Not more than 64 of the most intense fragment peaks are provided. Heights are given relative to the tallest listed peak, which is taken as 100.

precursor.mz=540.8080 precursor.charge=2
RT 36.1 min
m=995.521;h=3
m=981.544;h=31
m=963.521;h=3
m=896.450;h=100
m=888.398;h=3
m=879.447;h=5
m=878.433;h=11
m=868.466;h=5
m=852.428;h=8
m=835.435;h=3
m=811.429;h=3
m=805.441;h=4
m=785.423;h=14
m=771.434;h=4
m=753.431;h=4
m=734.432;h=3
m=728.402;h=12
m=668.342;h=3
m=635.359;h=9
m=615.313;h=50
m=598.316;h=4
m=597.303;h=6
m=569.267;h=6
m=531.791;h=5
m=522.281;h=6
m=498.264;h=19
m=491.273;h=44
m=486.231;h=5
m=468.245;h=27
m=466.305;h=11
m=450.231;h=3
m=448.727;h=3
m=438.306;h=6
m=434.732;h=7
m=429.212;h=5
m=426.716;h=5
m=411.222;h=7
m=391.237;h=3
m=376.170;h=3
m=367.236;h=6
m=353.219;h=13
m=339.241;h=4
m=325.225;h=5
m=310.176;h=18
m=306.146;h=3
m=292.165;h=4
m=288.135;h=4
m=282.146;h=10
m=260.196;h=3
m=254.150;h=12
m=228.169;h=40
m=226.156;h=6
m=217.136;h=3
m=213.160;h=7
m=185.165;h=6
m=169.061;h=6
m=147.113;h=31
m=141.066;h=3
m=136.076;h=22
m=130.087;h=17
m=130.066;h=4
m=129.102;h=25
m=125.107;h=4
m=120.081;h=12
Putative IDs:
1. VLT(-h2o)GIFGTYK - highly likely, 90%
Mods: dehydration on T3 | Calculated monoisotopic mass: 1079.6015 Da | Mass error: -0.1 ppm | Share of listed intensity explained: 58% | Bonds covered: 9 of 9 | Protein: Jacalin-type lectin domain-containing protein (A0A3Q2GSZ5) | Position in protein: 267-276 | Measured neutral mass: 1079.601 Da | Residues the ladder does not order: none
Ions assigned: 147.113 (y1), 310.176 (y2), 411.222 (y3), 468.245 (y4), 615.313 (y5), 728.402 (y6), 785.423 (y7), 868.466 (y8), 434.732 (y8^2+), 981.544 (y9), 491.273 (y9^2+), 213.160 (b2), 353.219 (b4), 466.305 (b5), 771.434 (b8), 129.102 (y1-18), 130.087 (y1-17), 292.165 (y2-18), 450.231 (y4-18), 597.303 (y5-18), 963.521 (y9-18), 753.431 (b8-18), 185.165 (a2), 325.225 (a4), 438.306 (a5), 141.066 (internal-T(-h2o)G), 254.150 (internal-LT(-h2o)G), 288.135 (internal-FGT-18), 306.146 (internal-FGT), 367.236 (internal-LT(-h2o)GI), 120.081 (imm F), 136.076 (imm Y)

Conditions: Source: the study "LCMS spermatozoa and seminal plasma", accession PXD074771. Source species: Equus caballus. Ejaculates separated into seminal plasma and sperm pellet; proteins digested and analysed by Vanquish nanoLC with Orbitrap Exploris 240 in DDA mode; Sequest HT search against horse UniProt proteome, 1% FDR. Experimental condition: material: spermatozoa (semen pellet). Peptides were produced with trypsin as the protease. Fragmentation type: HCD.